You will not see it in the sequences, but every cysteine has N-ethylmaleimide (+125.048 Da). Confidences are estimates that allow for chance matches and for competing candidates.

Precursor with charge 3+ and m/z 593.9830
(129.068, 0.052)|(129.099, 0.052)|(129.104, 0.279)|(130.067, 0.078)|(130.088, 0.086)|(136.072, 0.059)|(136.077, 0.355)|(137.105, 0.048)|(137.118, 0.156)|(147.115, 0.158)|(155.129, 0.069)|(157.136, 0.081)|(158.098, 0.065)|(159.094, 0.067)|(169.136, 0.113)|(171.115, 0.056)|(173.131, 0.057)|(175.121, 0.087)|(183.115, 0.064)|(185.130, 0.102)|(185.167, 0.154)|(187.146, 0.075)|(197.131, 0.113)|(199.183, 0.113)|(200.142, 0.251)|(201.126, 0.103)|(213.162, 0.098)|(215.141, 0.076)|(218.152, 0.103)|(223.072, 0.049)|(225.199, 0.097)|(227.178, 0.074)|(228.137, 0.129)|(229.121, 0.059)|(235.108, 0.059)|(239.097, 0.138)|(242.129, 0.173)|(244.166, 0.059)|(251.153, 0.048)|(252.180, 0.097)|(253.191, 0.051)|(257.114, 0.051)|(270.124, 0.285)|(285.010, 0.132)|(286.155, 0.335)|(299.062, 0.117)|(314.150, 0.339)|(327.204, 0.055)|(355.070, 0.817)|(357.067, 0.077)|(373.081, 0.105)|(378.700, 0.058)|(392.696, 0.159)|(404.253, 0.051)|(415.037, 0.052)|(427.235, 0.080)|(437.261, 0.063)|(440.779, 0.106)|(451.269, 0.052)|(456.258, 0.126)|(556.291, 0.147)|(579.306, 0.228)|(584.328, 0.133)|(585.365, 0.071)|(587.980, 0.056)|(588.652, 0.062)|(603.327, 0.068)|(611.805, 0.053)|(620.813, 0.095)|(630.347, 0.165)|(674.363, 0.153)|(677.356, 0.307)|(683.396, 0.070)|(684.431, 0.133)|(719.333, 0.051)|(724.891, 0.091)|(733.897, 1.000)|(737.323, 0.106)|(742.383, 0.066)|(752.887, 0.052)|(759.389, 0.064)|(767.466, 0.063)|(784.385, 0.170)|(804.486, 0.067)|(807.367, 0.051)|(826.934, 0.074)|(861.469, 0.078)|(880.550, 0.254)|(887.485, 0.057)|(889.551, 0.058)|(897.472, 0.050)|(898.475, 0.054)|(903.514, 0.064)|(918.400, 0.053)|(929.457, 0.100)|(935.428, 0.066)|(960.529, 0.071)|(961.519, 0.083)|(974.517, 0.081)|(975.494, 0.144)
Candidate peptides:
  [+26.0157]-TWLLEHSKEPESVAK (0.65)
  something unlisted (0.35)
Fragment ions: y1 at 147.115, y2 at 218.152, y4 at 404.253, y6 at 630.347, y7 at 759.389, y8 at 887.485, y9 at 974.517, y10^2 at 556.291, y11^2 at 620.813, y12^2 at 677.356, y13^2 at 733.897, y14^2 at 826.934, b2 at 314.150, b3 at 427.235, y1-H2O at 129.104, y1-NH3 at 130.088, y2-H2O at 200.142, y2-NH3 at 201.126, y11-H2O^2 at 611.805, y13-H2O^2 at 724.891, a2 at 286.155, precursor-H2O^3 at 587.980, immonium W at 159.094

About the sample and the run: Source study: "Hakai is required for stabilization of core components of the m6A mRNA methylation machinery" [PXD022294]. Species: Drosophila melanogaster. Recorded for this sample: strain: S2R+; material: cells; silac mix: Hakai knockdown (heavy) vs lacZ control knockdown (light), forward. Digestion of the proteins employed trypsin. Peptides were fragmented with HCD and the spectra were recorded on Q Exactive Plus.